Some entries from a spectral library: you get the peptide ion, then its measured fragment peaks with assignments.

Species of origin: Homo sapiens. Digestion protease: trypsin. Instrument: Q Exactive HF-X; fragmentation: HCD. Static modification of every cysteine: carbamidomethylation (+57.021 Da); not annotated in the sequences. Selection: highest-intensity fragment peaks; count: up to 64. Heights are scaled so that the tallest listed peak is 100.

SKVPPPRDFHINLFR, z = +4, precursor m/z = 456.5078
110.071 10 immonium H
120.081 11 immonium F
126.055 6
129.102 94
136.075 7
141.841 5
169.134 10 int VP-28
171.112 6
173.128 17
175.119 14 y1
183.111 12
183.148 6
187.491 5
197.129 7 int VP
200.139 7
201.122 8
214.627 11
216.134 28 b2
256.165 6
288.211 5
302.409 5
315.202 17 b3
315.338 6
375.684 6
397.699 6
400.230 8 y6(2+)
406.705 6
424.212 8
426.220 9
435.267 6 y3
471.256 25 y11(3+)
472.218 7
497.935 7
503.610 61 y12(3+)
515.782 6
529.340 7
549.315 25 y4
585.299 6
617.668 8
637.327 6
657.854 25 y10(2+)
662.396 14 y5
683.354 10
697.867 14 y11-17(2+)
706.383 100 y11(2+)
716.368 11
754.906 23 y12(2+)
772.460 5
Estimated confidence: 99%